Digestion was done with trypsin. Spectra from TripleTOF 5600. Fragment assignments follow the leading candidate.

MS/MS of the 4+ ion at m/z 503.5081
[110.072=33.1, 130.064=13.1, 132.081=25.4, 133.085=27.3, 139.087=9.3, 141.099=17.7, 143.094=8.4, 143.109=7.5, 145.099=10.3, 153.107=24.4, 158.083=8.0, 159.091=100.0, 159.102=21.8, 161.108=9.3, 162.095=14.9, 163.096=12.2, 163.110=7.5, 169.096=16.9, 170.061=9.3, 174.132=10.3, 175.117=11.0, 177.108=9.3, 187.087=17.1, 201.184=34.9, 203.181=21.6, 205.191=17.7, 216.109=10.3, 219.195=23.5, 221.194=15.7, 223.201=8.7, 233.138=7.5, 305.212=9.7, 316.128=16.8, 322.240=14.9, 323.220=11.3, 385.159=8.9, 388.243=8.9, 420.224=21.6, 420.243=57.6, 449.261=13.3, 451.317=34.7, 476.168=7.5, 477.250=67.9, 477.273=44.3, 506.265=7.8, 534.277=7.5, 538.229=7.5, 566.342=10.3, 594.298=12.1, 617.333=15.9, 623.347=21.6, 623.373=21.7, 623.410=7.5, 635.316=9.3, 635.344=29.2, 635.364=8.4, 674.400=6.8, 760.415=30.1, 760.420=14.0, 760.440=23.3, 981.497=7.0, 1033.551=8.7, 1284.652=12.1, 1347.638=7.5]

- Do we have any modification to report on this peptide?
  Yes, it bears an iTRAQ 8-plex tag on the N-terminus, oxidation on M6, carbamidomethylation on C7 and an iTRAQ 8-plex tag on K12.

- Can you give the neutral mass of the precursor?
  Applying (m/z − 1.00728) × 4 yields 2010.003 Da.

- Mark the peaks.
  110.072 Imm-H; 159.091 Imm-W; 305.212 tag ion; 420.243 b1; 449.261 a2; 451.317 y1; 476.168 int PAM[Oxidation]C[Carbamidomethyl]; 566.342 y2; 623.373 y3; 635.344 a3; 760.420 y4; 1033.551 y6

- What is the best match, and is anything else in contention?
  [iTRAQ8plex]-DGWPAM[Oxidation]C[Carbamidomethyl]IHGDK[iTRAQ8plex], probability 90%

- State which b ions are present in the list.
  b1.

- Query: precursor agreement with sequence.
  Calculation gives m/z 503.5051, hence an error of +6.0 ppm.